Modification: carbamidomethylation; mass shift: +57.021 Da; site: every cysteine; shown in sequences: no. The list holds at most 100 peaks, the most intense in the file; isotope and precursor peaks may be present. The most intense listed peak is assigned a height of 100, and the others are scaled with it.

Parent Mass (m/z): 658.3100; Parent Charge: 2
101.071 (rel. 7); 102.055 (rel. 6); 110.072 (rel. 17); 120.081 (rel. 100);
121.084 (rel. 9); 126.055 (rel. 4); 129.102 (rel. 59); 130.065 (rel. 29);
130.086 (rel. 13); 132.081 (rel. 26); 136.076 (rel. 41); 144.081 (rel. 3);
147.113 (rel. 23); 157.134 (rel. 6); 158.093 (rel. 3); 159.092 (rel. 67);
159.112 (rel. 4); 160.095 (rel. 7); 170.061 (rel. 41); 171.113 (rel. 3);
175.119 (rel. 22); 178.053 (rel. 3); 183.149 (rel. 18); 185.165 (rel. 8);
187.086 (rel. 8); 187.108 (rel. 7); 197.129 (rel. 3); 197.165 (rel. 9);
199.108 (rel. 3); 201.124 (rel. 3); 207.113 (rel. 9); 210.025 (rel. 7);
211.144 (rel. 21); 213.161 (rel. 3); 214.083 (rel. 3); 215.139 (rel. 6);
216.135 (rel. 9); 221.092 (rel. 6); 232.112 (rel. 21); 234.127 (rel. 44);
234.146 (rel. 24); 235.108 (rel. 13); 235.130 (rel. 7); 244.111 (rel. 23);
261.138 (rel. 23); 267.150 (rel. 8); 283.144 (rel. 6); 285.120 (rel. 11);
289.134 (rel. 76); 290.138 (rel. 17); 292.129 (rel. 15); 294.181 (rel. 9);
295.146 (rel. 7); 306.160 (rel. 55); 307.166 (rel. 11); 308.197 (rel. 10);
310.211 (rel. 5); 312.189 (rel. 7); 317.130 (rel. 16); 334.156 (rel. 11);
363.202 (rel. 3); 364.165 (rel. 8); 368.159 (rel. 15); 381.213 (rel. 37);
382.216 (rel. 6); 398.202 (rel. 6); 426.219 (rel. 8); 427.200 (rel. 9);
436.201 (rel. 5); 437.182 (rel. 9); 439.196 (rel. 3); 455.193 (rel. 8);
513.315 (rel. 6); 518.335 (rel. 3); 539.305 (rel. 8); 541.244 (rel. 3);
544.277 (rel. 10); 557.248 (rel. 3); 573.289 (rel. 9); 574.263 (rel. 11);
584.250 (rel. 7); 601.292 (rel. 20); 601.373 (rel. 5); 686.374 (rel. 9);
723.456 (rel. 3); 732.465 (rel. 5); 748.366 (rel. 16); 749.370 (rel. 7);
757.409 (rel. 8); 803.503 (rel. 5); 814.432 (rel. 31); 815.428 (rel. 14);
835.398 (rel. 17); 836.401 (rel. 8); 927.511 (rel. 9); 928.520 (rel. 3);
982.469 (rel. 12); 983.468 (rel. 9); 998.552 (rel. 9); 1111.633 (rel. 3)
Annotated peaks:
- y1 +K, 147.11
- y2 +S, 234.15
- y3 +F, 381.21
- y4 +Y, 544.28
- y5 +G, 601.29
- y6 +F, 748.37
- y7 +S, 835.40
- y8 +F, 982.47
- b2 +WF, 334.16
- y1-H2O, 129.10
- y1-NH3, 130.09
- y2-H2O, 216.14
- y3-H2O, 363.20
- a2, 306.16
- int. SFG, 292.13
- int. FGY, 368.16
- int. FSFG, 439.20
- int. SFGY, 455.19
- imm. F, 120.08
- imm. Y, 136.08
- imm. W, 159.09
- imm. F isotope, 121.08
- imm. W isotope, 160.10
- a2 isotope, 307.17
- y3 isotope, 382.22
- y6 isotope, 749.37
- y7 isotope, 836.40
- y8 isotope, 983.47
Possible sequences: {"WFFSFGYFSK": 0.99}
Elemental formula: C70H82N12O14 | Calculated monoisotopic mass: 1314.6073 Da | Precursor error: -1.4 ppm | Matched intensity: 44% | Bond coverage: 8 of 9 | From protein: Saccharopine dehydrogenase-like oxidoreductase (SCCPDH, Q8NBX0) | Protein positions: 314-323

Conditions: The sample was taken from Homo sapiens. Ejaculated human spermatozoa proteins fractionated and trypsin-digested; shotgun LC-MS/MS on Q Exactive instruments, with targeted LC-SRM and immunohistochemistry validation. Sample details: material: ejaculated spermatozoa. Frag. method: HCD.